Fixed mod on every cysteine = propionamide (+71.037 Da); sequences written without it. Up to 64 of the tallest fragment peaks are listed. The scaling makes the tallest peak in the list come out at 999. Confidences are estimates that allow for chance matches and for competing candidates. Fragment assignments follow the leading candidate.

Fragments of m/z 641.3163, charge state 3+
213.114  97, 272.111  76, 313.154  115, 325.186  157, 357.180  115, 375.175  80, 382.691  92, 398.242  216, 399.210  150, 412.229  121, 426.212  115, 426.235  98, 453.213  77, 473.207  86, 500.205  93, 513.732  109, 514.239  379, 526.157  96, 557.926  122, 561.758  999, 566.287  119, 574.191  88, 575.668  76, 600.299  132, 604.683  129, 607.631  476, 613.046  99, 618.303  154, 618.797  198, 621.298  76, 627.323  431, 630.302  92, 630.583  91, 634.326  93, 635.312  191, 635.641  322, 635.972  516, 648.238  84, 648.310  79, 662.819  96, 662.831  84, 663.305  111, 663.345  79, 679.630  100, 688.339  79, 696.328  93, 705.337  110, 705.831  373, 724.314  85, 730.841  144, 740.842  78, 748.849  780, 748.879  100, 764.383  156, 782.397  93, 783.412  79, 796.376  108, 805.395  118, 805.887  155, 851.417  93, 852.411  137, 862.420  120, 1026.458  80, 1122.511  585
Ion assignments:
399.210  y3 +SHR
514.239  y4 +D
627.323  y5 +L
764.383  y6 +H
382.691  y6^2+
851.417  y7 +S
426.212  y7^2+
1122.511  y9 +PC
561.758  y9^2+
618.303  y10^2+ +L
705.337  y12^2+ +SS
748.849  y13^2+ +S
805.395  y14^2+ +L
862.420  y15^2+ +N
607.631  y16^3+ +P
313.154  b3 +TPN
426.235  b4 +L
600.299  b6 +SS
648.310  b12^2+
805.887  b15^2+ +LDS
796.376  y14-18^2+
782.397  b8-18
696.328  b13-17^2+
398.242  a4
635.312  p-18^3+
635.641  p-17^3+
325.186  internal PNL
453.213  internal SHLD
724.314  internal PCSHLD
635.972  p-17^3+ 13C
Top candidate: TPNLSSSLPCSHLDSHR
Probability: 99%
Molecular formula: C79H128N26O28S
Calculated mass: 1920.9112 Da
Mass error: +8.2 ppm
Backbone bonds with an ion: 14 of 16
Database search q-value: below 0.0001
Protein: Isoform 3 of Drebrin (DBN1, Q16643-3)
Protein's organism: Homo sapiens
Observed mass: 1920.927 Da

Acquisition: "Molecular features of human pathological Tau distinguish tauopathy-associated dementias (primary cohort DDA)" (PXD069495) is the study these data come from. Sampled organism(s): Homo sapiens. Recorded for this sample: material: cerebral cortex; clinical group: chronic traumatic encephalopathy; extract: sarkosyl-insoluble fraction. Protein digestion was performed with trypsin. Run on timsTOF Pro.